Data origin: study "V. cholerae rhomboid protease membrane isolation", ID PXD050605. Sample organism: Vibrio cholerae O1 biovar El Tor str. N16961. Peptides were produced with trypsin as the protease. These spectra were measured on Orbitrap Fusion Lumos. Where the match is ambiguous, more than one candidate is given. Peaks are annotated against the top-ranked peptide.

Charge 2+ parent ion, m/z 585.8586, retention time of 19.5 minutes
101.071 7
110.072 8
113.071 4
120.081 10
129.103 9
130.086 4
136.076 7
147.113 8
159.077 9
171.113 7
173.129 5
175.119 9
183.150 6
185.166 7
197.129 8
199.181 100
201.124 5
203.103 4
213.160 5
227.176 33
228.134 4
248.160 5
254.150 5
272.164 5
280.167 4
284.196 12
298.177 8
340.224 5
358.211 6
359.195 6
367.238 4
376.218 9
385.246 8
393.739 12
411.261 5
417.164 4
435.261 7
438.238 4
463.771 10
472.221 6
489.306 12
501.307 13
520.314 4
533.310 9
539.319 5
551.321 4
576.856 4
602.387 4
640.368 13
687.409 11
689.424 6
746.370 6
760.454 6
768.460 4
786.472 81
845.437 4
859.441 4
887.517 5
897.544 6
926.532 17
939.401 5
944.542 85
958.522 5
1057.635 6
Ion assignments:
| m/z | ion |
|---|---|
| 147.113 | y1 |
| 248.160 | y2 |
| 376.218 | y3 |
| 489.306 | y4 |
| 602.387 | y5 |
| 689.424 | y6 |
| 786.472 | y7 |
| 393.739 | y7++ |
| 887.517 | y8 |
| 944.542 | y9 |
| 1057.635 | y10 |
| 227.176 | b2 |
| 284.196 | b3 |
| 385.246 | b4 |
| 129.103 | y1-H2O |
| 130.086 | y1-NH3 |
| 358.211 | y3-H2O |
| 359.195 | y3-NH3 |
| 768.460 | y7-H2O |
| 435.261 | y8-H2O++ |
| 926.532 | y9-H2O |
| 463.771 | y9-H2O++ |
| 520.314 | y10-H2O++ |
| 367.238 | b4-H2O |
| 551.321 | b6-H2O |
| 199.181 | a2 |
| 576.856 | precursor-H2O++ |
| 159.077 | int(GT) |
| 171.113 | int(IG) |
| 173.129 | int(SI-CO) |
| 201.124 | int(SI) |
| 280.167 | int(PSI-H2O) |
| 298.177 | int(PSI) |
| 411.261 | int(PSII) |
| 539.319 | int(PSIIQ) |
| 640.368 | int(PSIIQT) |
| 101.071 | Imm-Q |
Hits:
  LIGTPSIIQTK (99%)
Mods: none
Molecular formula: C53H95N13O16
Calculated monoisotopic mass: 1169.7020 Da
Mass error: +0.6 ppm
Share of listed intensity explained: 76%
Bond coverage: 10 of 10
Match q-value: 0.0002
From protein: Toxin coregulated pilus biosynthesis protein P (tcpP, P29485)
Protein positions: 35-45
Taxon: Vibrio cholerae
Measured neutral mass: 1169.703 Da
Order not shown by the fragments: none